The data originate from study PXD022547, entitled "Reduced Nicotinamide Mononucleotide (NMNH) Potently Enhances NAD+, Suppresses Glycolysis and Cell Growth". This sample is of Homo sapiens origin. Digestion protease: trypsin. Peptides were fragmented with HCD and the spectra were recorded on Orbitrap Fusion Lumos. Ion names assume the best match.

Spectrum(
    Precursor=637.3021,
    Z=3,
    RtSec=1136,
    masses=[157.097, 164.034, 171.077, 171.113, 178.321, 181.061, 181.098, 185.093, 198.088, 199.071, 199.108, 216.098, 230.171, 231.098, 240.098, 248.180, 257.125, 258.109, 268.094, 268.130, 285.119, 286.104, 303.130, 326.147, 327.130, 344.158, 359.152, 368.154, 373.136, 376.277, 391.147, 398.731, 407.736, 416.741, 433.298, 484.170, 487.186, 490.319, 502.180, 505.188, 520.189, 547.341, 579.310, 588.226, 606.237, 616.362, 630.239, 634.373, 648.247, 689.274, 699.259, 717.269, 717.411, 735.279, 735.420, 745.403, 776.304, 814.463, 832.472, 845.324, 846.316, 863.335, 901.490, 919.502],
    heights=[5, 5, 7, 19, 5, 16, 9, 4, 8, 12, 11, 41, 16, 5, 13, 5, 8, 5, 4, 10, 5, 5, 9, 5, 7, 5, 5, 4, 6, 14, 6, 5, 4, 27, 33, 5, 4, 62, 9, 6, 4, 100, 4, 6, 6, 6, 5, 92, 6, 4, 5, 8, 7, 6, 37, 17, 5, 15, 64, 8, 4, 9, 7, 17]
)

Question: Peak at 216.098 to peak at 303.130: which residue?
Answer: The peaks are 87.032 apart, matching serine (S) with residue mass 87.032.

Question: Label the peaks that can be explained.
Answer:
  376.28 y_1+ +K[TMT6plex]
  433.30 y_2+ +G
  490.32 y_3+ +G
  547.34 y_4+ +G
  634.37 y_5+ +S
  735.42 y_6+ +T
  832.47 y_7+ +P
  416.74 y_7++
  919.50 y_8+ +S
  216.10 b_2+ +SQ
  303.13 b_3+ +S
  505.19 b_5+ +SD
  606.24 b_6+ +T
  735.28 b_7+ +E
  863.34 b_8+ +Q
  616.36 y_5-H2O+
  717.41 y_6-H2O+
  814.46 y_7-H2O+
  407.74 y_7-H2O++
  901.49 y_8-H2O+
  579.31 y_10-H2O++
  198.09 b_2-H2O+
  199.07 b_2-NH3+
  285.12 b_3-H2O+
  286.10 b_3-NH3+
  373.14 b_4-NH3+
  588.23 b_6-H2O+
  717.27 b_7-H2O+
  845.32 b_8-H2O+
  846.32 b_8-NH3+
  157.10 internal SP-CO
  171.11 internal PT-CO
  181.10 internal PT-H2O
  185.09 internal SP
  199.11 internal PT
  231.10 internal TE
  240.10 internal EQ-H2O
  257.13 internal QQ
  258.11 internal EQ
  326.15 internal QQS-H2O
  344.16 internal QQS
  391.15 internal SSDT
  230.17 whole tag

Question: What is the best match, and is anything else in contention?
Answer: SQSSDTEQQSPTSGGGK[TMT6plex]
Confidence: near certain